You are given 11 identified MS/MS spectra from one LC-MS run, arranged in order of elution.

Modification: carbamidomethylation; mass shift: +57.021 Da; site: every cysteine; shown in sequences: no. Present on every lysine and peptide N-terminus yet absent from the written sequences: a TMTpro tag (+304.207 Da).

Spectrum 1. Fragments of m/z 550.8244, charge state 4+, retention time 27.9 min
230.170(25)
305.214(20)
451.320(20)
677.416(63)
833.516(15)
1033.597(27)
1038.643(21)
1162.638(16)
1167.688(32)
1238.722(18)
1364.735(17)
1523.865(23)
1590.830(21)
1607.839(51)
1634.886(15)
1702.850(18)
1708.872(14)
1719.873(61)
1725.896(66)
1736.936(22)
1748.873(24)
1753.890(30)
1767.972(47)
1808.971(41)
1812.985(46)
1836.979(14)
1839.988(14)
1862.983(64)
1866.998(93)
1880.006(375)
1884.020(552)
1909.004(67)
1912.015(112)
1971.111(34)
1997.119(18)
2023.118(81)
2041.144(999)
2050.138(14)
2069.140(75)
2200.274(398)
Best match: TAKEEAERPEK
Chance of being right: 0.90
Neutral mass: 2199.268 Da
Residues whose order the peaks leave open: T1-E4, P9-E10
Peak identities:
* 451.320 = y1
* 677.416 = y3
* 833.516 = y4
* 1033.597 = y6
* 1162.638 = y7
* 1038.643 = b4
* 1167.688 = b5
* 1238.722 = b6
* 1523.865 = b8
* 2200.274 = precursor
* 305.214 = tag ion

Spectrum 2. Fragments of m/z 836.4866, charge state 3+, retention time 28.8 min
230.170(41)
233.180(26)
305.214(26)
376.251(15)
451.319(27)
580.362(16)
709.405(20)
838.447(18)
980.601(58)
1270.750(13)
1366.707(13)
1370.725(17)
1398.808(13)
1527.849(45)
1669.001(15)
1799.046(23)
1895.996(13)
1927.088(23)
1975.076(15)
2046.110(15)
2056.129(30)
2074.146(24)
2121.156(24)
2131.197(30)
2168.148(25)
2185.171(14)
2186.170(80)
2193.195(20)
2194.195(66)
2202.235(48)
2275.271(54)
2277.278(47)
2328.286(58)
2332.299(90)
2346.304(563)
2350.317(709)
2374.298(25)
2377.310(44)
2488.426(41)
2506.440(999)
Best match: AGKDEQKEEEK
Chance of being right: 0.90
Neutral mass: 2506.438 Da
Residues whose order the peaks leave open: G2-D4
Peak identities:
* 451.319 = y1
* 580.362 = y2
* 709.405 = y3
* 838.447 = y4
* 1270.750 = y5
* 1398.808 = y6
* 1527.849 = y7
* 376.251 = b1
* 980.601 = b4
* 1799.046 = b8
* 305.214 = tag ion

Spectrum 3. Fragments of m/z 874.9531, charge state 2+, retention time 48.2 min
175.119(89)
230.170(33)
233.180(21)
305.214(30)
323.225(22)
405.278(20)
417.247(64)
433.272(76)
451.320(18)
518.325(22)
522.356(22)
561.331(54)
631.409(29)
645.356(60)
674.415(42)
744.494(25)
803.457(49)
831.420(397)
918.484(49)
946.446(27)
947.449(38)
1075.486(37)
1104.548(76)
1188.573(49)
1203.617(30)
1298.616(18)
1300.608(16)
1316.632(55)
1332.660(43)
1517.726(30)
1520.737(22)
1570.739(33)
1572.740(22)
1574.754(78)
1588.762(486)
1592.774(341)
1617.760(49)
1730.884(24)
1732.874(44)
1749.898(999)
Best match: QQLEDGEVEIER
Chance of being right: 0.99
Neutral mass: 1747.892 Da
Residues whose order the peaks leave open: G6-E7, I10-E11
Peak identities:
* 175.119 = y1
* 417.247 = y3
* 645.356 = y5
* 831.420 = y7
* 946.446 = y8
* 1075.486 = y9
* 1188.573 = y10
* 1316.632 = y11
* 433.272 = b1
* 561.331 = b2
* 674.415 = b3
* 803.457 = b4
* 918.484 = b5
* 1104.548 = b7
* 1203.617 = b8
* 1332.660 = b9
* 1298.616 = y11-H2O
* 405.278 = a1
* 305.214 = tag ion

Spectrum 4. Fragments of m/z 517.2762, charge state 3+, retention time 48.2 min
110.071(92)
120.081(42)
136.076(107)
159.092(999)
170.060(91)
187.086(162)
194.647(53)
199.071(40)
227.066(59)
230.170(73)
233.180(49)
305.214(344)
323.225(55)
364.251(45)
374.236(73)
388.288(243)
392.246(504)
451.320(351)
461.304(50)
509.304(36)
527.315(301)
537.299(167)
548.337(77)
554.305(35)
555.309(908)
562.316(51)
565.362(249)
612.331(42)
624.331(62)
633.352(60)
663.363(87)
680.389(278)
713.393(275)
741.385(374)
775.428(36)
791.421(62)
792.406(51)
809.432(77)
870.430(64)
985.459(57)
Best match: SYWEDNK
Chance of being right: 0.99
Neutral mass: 1548.807 Da
Residues whose order the peaks leave open: none
Peak identities:
* 451.320 = y1
* 565.362 = y2
* 680.389 = y3
* 809.432 = y4
* 392.246 = b1
* 555.309 = b2
* 741.385 = b3
* 870.430 = b4
* 985.459 = b5
* 548.337 = y2-NH3
* 663.363 = y3-NH3
* 791.421 = y4-H2O
* 792.406 = y4-NH3
* 537.299 = b2-H2O
* 364.251 = a1
* 527.315 = a2
* 713.393 = a3
* 136.076 = Y immonium
* 159.092 = W immonium
* 305.214 = tag ion

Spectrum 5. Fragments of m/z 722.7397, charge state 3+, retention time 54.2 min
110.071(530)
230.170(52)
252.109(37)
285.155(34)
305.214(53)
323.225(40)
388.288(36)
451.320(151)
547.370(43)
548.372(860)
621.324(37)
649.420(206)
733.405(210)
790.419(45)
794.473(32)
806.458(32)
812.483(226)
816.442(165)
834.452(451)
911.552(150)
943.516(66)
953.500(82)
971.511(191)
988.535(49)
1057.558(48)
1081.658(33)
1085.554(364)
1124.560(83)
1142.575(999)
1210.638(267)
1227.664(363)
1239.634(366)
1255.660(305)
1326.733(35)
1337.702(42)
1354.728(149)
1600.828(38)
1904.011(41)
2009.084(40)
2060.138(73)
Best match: AEDITHNGIVYTPK
Chance of being right: 0.99
Neutral mass: 2165.197 Da
Residues whose order the peaks leave open: A1-I4
Peak identities:
* 451.320 = y1
* 548.372 = y2
* 649.420 = y3
* 812.483 = y4
* 911.552 = y5
* 1081.658 = y7
* 733.405 = b4
* 834.452 = b5
* 971.511 = b6
* 1085.554 = b7
* 1142.575 = b8
* 1255.660 = b9
* 1354.728 = b10
* 794.473 = y4-H2O
* 816.442 = b5-H2O
* 953.500 = b6-H2O
* 1124.560 = b8-H2O
* 1337.702 = b10-NH3
* 1600.828 = b12-H2O
* 806.458 = a5
* 943.516 = a6
* 1057.558 = a7
* 1227.664 = a9
* 1326.733 = a10
* 252.109 = internal HN
* 285.155 = internal NGI
* 110.071 = H immonium
* 305.214 = tag ion

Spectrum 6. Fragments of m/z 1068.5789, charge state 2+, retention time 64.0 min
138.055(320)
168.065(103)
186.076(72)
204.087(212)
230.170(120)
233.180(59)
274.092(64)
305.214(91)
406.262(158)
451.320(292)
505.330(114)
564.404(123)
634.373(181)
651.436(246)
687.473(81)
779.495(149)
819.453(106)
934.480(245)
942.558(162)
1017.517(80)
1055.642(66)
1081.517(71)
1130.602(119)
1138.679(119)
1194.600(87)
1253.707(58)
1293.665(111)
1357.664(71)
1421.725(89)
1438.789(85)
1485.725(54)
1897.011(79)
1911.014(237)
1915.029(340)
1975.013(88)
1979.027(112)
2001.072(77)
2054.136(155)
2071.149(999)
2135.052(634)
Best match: TVEGQDM(+15.99)LYQSLK
Chance of being right: 0.99
Neutral mass: 2135.143 Da
Residues whose order the peaks leave open: G4-Q5
Peak identities:
* 451.320 = y1
* 564.404 = y2
* 651.436 = y3
* 779.495 = y4
* 942.558 = y5
* 1055.642 = y6
* 406.262 = b1
* 505.330 = b2
* 634.373 = b3
* 819.453 = b5
* 934.480 = b6
* 1081.517 = b7
* 1194.600 = b8
* 1357.664 = b9
* 1485.725 = b10
* 1138.679 = y7-CH4SO
* 1253.707 = y8-CH4SO
* 1438.789 = y10-CH4SO
* 1017.517 = b7-CH4SO
* 1130.602 = b8-CH4SO
* 1293.665 = b9-CH4SO
* 1421.725 = b10-CH4SO
* 305.214 = tag ion

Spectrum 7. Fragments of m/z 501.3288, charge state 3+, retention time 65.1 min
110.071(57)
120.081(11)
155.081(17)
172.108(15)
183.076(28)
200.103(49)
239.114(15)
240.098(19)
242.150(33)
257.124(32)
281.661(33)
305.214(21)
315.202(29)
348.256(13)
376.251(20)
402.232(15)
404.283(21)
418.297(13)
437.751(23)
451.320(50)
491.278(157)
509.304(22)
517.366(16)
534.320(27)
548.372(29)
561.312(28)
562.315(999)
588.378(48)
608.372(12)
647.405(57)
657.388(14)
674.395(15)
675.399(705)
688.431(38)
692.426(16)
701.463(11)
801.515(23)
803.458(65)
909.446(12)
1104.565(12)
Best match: VLNGLLHK
Chance of being right: 0.90
Neutral mass: 1500.965 Da
Residues whose order the peaks leave open: N3-G4
Peak identities:
* 451.320 = y1
* 588.378 = y2
* 701.463 = y3
* 404.283 = b1
* 517.366 = b2
* 688.431 = b4
* 801.515 = b5
* 110.071 = H immonium
* 305.214 = tag ion

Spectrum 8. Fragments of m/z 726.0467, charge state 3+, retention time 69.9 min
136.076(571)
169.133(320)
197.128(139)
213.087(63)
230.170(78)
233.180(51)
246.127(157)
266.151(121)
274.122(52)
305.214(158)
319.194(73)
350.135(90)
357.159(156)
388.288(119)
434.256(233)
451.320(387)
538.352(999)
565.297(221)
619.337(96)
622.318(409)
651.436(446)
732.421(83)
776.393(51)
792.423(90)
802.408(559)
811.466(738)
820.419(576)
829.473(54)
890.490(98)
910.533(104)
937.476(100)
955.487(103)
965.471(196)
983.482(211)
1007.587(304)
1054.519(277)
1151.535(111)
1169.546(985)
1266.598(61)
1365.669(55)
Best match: EMGPTYADPVCLSK
Chance of being right: 0.99
Neutral mass: 2175.118 Da
Residues whose order the peaks leave open: P4-T5
Peak identities:
* 451.320 = y1
* 538.352 = y2
* 651.436 = y3
* 811.466 = y4
* 910.533 = y5
* 1007.587 = y6
* 434.256 = b1
* 565.297 = b2
* 622.318 = b3
* 820.419 = b5
* 983.482 = b6
* 1054.519 = b7
* 1169.546 = b8
* 1266.598 = b9
* 1365.669 = b10
* 802.408 = b5-H2O
* 965.471 = b6-H2O
* 1151.535 = b8-H2O
* 792.423 = a5
* 955.487 = a6
* 169.133 = internal PV-CO
* 197.128 = internal PV
* 213.087 = internal DP
* 246.127 = internal CL-CO
* 274.122 = internal CL
* 350.135 = internal YAD
* 357.159 = internal PVC
* 136.076 = Y immonium
* 305.214 = tag ion

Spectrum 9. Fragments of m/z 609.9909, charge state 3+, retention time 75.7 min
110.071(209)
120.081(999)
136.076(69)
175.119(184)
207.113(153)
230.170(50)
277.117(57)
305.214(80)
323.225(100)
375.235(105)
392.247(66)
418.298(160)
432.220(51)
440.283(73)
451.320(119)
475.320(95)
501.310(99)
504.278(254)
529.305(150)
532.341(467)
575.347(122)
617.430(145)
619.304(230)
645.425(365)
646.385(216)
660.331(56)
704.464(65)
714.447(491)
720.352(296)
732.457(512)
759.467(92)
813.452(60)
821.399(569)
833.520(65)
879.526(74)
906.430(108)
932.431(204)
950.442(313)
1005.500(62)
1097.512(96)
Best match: GVNAIVYM(+15.99)IDAADR
Chance of being right: 0.90
Neutral mass: 1826.951 Da
Residues whose order the peaks leave open: G1-N3, V6-M8, I9-D10, A11-D13
Peak identities:
* 175.119 = y1
* 432.220 = y4
* 660.331 = y6
* 575.347 = b3
* 646.385 = b4
* 759.467 = b5
* 906.430 = y8-CH4SO
* 1005.500 = y9-CH4SO
* 136.076 = Y immonium
* 305.214 = tag ion

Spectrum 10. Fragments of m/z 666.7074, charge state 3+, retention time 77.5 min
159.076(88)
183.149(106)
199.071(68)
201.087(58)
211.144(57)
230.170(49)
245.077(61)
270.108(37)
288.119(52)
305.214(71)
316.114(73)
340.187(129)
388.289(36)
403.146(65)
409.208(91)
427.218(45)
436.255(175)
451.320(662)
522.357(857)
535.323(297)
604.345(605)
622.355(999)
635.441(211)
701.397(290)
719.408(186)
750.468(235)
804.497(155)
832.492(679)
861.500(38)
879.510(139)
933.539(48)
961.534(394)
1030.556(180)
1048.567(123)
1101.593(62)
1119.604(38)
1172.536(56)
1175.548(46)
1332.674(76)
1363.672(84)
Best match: MVSPIESAEDLAK
Chance of being right: 0.99
Neutral mass: 1997.100 Da
Residues whose order the peaks leave open: none
Peak identities:
* 451.320 = y1
* 522.357 = y2
* 635.441 = y3
* 750.468 = y4
* 879.510 = y5
* 436.255 = b1
* 535.323 = b2
* 622.355 = b3
* 719.408 = b4
* 832.492 = b5
* 961.534 = b6
* 1048.567 = b7
* 1119.604 = b8
* 1363.672 = b10
* 861.500 = y5-H2O
* 604.345 = b3-H2O
* 701.397 = b4-H2O
* 1030.556 = b7-H2O
* 1101.593 = b8-H2O
* 804.497 = a5
* 933.539 = a6
* 159.076 = internal SA
* 183.149 = internal PI-CO
* 201.087 = internal AE
* 211.144 = internal PI
* 245.077 = internal ED
* 270.108 = internal ESA-H2O
* 288.119 = internal ESA
* 316.114 = internal AED
* 340.187 = internal PIE
* 403.146 = internal SAED
* 427.218 = internal SPIE
* 305.214 = tag ion

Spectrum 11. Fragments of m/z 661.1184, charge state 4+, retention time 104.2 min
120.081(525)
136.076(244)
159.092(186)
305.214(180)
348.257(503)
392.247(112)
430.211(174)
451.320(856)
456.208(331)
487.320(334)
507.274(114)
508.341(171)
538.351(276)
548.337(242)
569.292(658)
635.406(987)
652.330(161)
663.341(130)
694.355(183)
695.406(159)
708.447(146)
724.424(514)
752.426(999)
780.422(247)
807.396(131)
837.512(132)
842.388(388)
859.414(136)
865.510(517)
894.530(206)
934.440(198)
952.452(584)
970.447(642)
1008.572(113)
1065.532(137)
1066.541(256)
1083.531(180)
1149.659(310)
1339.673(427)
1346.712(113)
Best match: DSWNSGIISVMAALSVAPSK
Chance of being right: 0.90
Neutral mass: 2640.444 Da
Residues whose order the peaks leave open: D1-S2, W3-N4, S5-A17
Peak identities:
* 451.320 = y1
* 538.351 = y2
* 635.406 = y3
* 507.274 = b2
* 807.396 = b4
* 865.510 = y15-H2O(2+)
* 392.247 = a1
* 159.092 = W immonium
* 305.214 = tag ion

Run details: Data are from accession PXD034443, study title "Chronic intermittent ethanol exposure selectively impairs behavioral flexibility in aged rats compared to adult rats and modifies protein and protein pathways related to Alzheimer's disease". The origin of the sample is Rattus norvegicus. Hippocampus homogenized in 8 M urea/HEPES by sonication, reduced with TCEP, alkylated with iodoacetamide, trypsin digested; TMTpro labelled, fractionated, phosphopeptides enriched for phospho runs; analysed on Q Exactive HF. Proteins were proteolysed with trypsin. The instrument in this experiment was Q Exactive HF.